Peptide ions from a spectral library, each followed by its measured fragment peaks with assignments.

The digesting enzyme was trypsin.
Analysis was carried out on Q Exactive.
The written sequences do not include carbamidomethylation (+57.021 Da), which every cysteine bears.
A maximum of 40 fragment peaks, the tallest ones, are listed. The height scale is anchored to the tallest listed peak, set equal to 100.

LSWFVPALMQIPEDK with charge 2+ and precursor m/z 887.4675
130.065	5	?
159.092	46	imm W
169.097	6	int PA
219.149	4	int FV-CO
247.144	5	int FV
260.106	7	int MQ
262.140	10	y2+
274.119	18	int SW
282.181	19	int PAL
306.160	18	int WF-CO
334.155	15	int WF
342.129	5	int PED
369.192	32	b3-H2O+
373.192	7	int LMQ
387.203	15	b3+
393.214	9	?
403.177	6	int SWF-H2O
413.222	10	int PALM
421.187	23	int SWF
488.235	59	y4+
502.244	5	?
506.274	12	a4+
516.262	6	b4-H2O+
520.256	6	int SWFV
524.253	5	?
534.272	6	b4+
541.281	53	int PALMQ
601.320	13	y5+
626.370	14	?
637.334	6	?
654.365	50	int PALMQI
729.378	4	y6+
753.432	5	?
859.491	5	?
860.420	8	y7+
973.501	5	y8+
995.481	4	?
1141.593	100	y10+
1240.663	7	y11+
1541.396	5	?
Probability: 0.99

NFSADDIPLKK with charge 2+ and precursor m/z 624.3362
102.055	7	?
120.081	100	imm F
129.102	65	y1-H2O+
130.065	18	?
131.081	5	int SA-CO
136.076	12	?
147.112	19	y1+
159.076	7	int SA
171.076	5	?
175.086	20	?
175.118	10	?
183.149	19	int IP-CO
197.128	13	?
201.123	10	?
211.144	17	int IP
214.154	5	?
215.138	16	?
217.097	26	?
219.080	6	?
234.123	94	a2+
242.186	4	int LK
245.092	20	b2-NH3+
259.164	15	?
262.118	23	b2+
275.208	30	y2+
315.097	4	?
326.171	6	int DIP
331.138	4	b3-H2O+
339.238	33	int PLK
343.143	10	?
343.234	5	?
389.128	9	int SADD
485.344	96	y4+
598.427	17	y5+
706.371	10	?
777.408	7	?
828.472	5	y7+
899.510	16	y8+
942.497	4	?
986.547	39	y9+
Probability: 0.99

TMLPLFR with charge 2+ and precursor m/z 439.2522
72.082	13	?
74.061	6	a1+
84.082	6	?
86.097	55	imm L/I
101.072	4	?
120.081	27	imm F
129.102	7	?
130.086	4	?
136.076	6	?
139.124	12	?
143.118	55	?
147.113	10	?
149.104	7	?
157.097	40	?
169.134	6	?
171.113	6	?
175.119	12	y1+
183.150	6	int LP-CO
198.942	5	?
205.101	48	a2+
211.144	7	int LP
217.137	5	?
233.096	32	b2+
235.108	3	?
260.197	7	?
284.161	3	?
302.171	3	?
305.161	6	y2-NH3+
322.188	5	y2+
361.245	11	?
375.204	4	?
431.230	6	?
435.271	8	y3+
449.241	4	?
474.330	4	?
515.299	9	y4-NH3+
532.325	100	y4+
561.362	13	?
645.409	37	y5+
708.429	20	?
Probability: 0.99

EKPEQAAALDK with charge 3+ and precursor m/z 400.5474
101.067	16	?
102.055	21	a1+
115.086	15	int AA-CO
129.066	11	?
129.102	76	y1-H2O+
130.086	35	y1-NH3+
143.081	17	int AA
147.112	52	y1+
157.133	23	int AL-CO
185.128	12	int AL
195.112	9	?
199.107	14	int PE-CO
209.091	6	int PE-H2O
214.117	12	int AAA
226.118	19	?
227.102	34	int PE
240.134	24	b2-H2O+
244.128	28	y2-H2O+
245.112	7	y2-NH3+
262.139	100	y2+
300.154	11	int ALD
323.171	9	?
337.149	6	int PEQ-H2O
337.185	11	b3-H2O+
351.165	17	?
355.160	25	int PEQ
375.222	39	y3+
409.171	7	?
426.198	8	int PEQA
438.234	9	?
446.259	60	y4+
448.217	6	?
466.229	31	b4-H2O+
483.254	21	int KPEQ
517.295	38	y5+
577.261	13	?
588.334	15	y6+
594.285	6	b5-H2O+
648.296	13	?
665.316	4	b6-H2O+
Probability: 0.99

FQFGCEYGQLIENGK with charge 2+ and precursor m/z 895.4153
129.102	14	y1-H2O+
133.043	10	imm C(cam)
136.076	13	imm Y
147.113	10	y1+
165.103	71	?
186.088	7	int GQ
204.134	21	y2+
242.081	14	?
248.140	9	a2+
259.108	30	b2-NH3+
276.135	100	b2+
290.080	10	int CE
299.172	12	int GQL
301.151	14	y3-NH3+
318.178	38	y3+
333.157	8	int QFG
349.152	14	int YGQ
365.128	15	int FGC
412.183	14	?
423.203	10	b3+
429.210	28	y4-H2O+
447.220	51	y4+
494.172	10	int FGCE
560.305	46	y5+
673.388	43	y6+
801.451	10	y7+
841.442	21	y8-NH3+
842.312	8	?
858.469	66	y8+
905.452	14	?
955.405	9	?
1004.503	13	y9-NH3+
1021.531	53	y9+
1150.577	13	y10+
1161.554	33	?
1310.601	12	y11+
1367.624	47	y12+
1497.658	11	y13-NH3+
1514.693	44	y13+
1560.220	16	?
Probability: 0.99